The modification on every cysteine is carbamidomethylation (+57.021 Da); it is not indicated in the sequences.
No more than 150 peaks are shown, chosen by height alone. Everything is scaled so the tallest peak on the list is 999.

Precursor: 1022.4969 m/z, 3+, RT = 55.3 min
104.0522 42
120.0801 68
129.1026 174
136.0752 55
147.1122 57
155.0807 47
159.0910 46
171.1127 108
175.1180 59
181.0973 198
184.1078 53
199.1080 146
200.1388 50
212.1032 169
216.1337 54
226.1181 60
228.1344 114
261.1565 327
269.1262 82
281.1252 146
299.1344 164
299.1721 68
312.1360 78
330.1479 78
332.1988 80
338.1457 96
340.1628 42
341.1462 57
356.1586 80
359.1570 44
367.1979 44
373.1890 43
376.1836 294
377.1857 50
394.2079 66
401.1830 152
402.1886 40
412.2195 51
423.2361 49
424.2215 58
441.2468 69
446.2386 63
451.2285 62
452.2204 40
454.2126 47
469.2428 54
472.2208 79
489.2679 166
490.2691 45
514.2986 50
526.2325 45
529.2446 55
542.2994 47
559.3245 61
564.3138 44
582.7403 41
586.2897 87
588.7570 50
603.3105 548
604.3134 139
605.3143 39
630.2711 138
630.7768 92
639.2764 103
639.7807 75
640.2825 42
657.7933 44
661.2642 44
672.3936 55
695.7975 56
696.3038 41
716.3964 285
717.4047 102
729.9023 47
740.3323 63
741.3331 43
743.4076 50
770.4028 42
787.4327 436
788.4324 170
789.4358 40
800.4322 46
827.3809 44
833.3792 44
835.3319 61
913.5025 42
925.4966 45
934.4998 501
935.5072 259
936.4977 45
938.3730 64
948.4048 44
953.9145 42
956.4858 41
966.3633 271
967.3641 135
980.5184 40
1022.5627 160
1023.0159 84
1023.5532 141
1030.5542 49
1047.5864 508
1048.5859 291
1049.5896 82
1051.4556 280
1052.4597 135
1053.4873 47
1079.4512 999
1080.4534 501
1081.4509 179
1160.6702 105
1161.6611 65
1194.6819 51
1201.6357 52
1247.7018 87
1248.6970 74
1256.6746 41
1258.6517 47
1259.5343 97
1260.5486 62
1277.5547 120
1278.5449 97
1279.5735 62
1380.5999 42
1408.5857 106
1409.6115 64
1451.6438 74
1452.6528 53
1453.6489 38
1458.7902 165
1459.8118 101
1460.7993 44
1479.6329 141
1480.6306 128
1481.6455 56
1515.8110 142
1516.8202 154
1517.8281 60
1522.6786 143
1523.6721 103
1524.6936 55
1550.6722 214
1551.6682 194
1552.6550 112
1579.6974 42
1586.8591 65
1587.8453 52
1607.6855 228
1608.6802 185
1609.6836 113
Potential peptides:
#1 MDEERSSMLPTMAAGPNSILFAINIDNK [99%]
Modifications: none | Elemental formula: C130H213N35O44S3 | Precursor error: +0.7 ppm | Intensity explained: 81% | Bonds covered: 21 of 27 | Neutral mass: 3064.469 Da | Order taken from the database: M1-R5, P16-N17
Interpreted peaks:
y1: 147.11
y2: 261.16
y3: 376.18
y4: 489.27
y5: 603.31
y6: 716.40
y7: 787.43
y8: 934.50
y9: 1047.59
y10: 1160.67
y11: 1247.70
y13: 1458.79
y13++: 729.90
y14: 1515.81
y15: 1586.86
b5: 661.26
b7: 835.33
b8: 966.36
b9: 1079.45
b10++: 588.76
b11: 1277.55
b11++: 639.28
b12: 1408.59
b13: 1479.63
b14: 1550.67
b15: 1607.69
y1-H2O: 129.10
y3-NH3: 359.16
y5-NH3: 586.29
y7-NH3: 770.40
y9-NH3: 1030.55
y18-H2O++: 936.50
b11-H2O: 1259.53
b11-H2O++: 630.27
b12-H2O++: 695.80
a8: 938.37
a9: 1051.46
a12: 1380.60
a13: 1451.64
a14: 1522.68
a15: 1579.70
internal GP: 155.08
internal PT-CO: 171.11
internal PT-H2O: 181.10
internal PN-CO: 184.11
internal PT: 199.11
internal IN-CO: 200.14
internal PN: 212.10
internal AGP: 226.12
internal IN: 228.13
internal GPN: 269.13
internal PNS-H2O: 281.13
internal PNS: 299.13
internal AIN: 299.17
internal PTM-H2O: 312.14
internal PTM: 330.15
internal LFA: 332.20
internal AGPN: 340.16
internal GPNS: 356.16
internal PTMA: 401.18
internal PNSI: 412.22
internal FAIN: 446.24
internal PTMAA: 472.22
internal PTMAAG: 529.24
imm. M: 104.05
imm. F: 120.08
y3 M+1: 377.19
internal PTMA M+1: 402.19
y4 M+1: 490.27
y5 M+1: 604.31
y5 M+2: 605.31
b11-H2O++ M+1: 630.78
b11++ M+1: 639.78
b11++ M+2: 640.28
b12-H2O++ M+1: 696.30
y6 M+1: 717.40
y7 M+1: 788.43
y7 M+2: 789.44
y8 M+1: 935.51
b8 M+1: 967.36
y9 M+1: 1048.59
y9 M+2: 1049.59
a9 M+1: 1052.46
b9 M+1: 1080.45
b9 M+2: 1081.45
y11 M+1: 1248.70
b11-H2O M+1: 1260.55
a13 M+1: 1452.65
a13 M+2: 1453.65
b13 M+1: 1480.63
b13 M+2: 1481.65
y14 M+1: 1516.82
y14 M+2: 1517.83
a14 M+1: 1523.67
b14 M+1: 1551.67
b15 M+1: 1608.68
b15 M+2: 1609.68

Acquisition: Sample conditions: run type: standard. The fragmentation method was HCD. Material: synthetic peptides.